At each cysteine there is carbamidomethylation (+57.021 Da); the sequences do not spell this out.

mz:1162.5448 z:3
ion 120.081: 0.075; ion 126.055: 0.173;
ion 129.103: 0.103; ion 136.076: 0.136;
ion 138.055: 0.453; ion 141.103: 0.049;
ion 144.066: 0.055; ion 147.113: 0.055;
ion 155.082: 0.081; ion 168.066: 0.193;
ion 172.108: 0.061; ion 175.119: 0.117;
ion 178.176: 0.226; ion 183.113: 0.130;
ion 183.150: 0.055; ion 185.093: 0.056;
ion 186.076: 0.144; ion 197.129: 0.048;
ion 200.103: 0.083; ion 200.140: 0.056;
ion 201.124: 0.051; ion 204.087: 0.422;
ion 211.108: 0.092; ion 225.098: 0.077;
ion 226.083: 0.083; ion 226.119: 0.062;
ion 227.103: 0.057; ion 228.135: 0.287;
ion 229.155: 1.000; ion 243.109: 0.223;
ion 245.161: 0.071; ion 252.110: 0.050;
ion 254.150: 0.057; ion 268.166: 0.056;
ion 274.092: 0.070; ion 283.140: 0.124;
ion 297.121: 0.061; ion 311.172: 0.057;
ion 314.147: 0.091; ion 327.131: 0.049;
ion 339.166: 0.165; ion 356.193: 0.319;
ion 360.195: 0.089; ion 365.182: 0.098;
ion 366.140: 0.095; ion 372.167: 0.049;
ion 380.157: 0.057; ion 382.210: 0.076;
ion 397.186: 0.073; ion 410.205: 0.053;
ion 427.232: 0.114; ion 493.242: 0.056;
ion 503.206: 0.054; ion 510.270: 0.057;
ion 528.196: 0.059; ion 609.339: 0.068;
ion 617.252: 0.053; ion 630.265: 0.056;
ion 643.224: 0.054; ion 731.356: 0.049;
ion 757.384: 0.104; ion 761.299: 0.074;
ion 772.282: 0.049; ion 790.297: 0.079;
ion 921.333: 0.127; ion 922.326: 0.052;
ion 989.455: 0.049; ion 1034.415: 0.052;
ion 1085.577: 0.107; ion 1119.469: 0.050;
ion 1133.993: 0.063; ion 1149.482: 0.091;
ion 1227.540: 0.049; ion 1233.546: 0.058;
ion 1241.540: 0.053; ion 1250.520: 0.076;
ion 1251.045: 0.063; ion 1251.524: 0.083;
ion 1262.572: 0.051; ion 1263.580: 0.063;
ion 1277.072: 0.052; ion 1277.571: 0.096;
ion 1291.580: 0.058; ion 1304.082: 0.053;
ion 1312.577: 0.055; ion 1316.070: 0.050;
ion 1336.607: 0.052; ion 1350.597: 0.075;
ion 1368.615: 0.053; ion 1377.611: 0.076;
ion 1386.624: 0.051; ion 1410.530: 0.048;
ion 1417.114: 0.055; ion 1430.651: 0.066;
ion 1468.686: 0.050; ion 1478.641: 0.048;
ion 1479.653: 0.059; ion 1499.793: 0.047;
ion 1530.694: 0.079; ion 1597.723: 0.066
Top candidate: LNQATVTSNRPGLFYGQCSEICGSNHSFMPI (prob. 90%)
Mods: only the fixed ones
Error: +4.7 ppm
Intensity explained: 34%
Precursor neutral mass: 3484.613 Da
Cleavage: one end was not made by the enzyme
Peak annotations:
229.155,y(2)
360.195,y(3)
731.356,y(6)
989.455,y(9)
1149.482,y(10)
1262.572,y(11)
1478.641,y(13)
1479.653,y(26)++
228.135,b(2)
356.193,b(3)
427.232,b(4)
1085.577,b(10)
1499.793,b(14)
211.108,b(2)-NH3
339.166,b(3)-NH3
410.205,b(4)-NH3
510.270,b(5)-H2O
609.339,b(6)-H2O
200.140,a(2)
268.166,int(PGL)
314.147,int(NQA)
372.167,int(HSF)
503.206,int(HSFM)
120.081,Imm-F
136.076,Imm-Y
1263.580,y(11) 13C

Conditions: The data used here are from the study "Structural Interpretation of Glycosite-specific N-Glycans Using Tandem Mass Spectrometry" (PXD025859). The sample: organism: Mus musculus; material: brain; treatment: hexosaminidase. Cleaved with trypsin. Fragment spectra were generated by HCD and measured on Orbitrap Fusion Lumos.